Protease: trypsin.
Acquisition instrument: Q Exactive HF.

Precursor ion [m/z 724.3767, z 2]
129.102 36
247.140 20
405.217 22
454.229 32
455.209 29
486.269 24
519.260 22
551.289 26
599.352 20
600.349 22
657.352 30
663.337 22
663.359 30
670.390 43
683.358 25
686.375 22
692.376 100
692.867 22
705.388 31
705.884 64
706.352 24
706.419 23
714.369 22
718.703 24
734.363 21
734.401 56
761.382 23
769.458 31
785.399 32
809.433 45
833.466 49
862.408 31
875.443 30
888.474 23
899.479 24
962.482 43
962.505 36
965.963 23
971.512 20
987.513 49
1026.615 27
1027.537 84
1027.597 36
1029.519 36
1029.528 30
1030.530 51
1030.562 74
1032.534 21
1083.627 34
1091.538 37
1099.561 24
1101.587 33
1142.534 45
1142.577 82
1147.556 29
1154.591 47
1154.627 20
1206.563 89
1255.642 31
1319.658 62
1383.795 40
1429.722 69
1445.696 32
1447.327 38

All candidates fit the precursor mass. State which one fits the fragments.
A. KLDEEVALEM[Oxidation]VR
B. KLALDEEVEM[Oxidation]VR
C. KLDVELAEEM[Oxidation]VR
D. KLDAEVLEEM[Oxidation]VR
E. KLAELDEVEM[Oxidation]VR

A, peptide KLDEEVALEM[Oxidation]VR. Matching the b and y ions to the spectrum gives 10 for A, 4 for B, 5 for C, 5 for D and 4 for E.

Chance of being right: 99%
Peak identities:
1206.56  y10
1027.54  b9
1142.58  y10-CH4SO
1319.66  y11
734.40  y6
833.47  y7
670.39  y6-CH4SO
1091.54  y9
962.51  y8
785.40  b7
1255.64  b11-H2O
769.46  y7-CH4SO
663.36  y5
486.27  y4-CH4SO
714.37  b6
686.38  a6
599.35  y5-CH4SO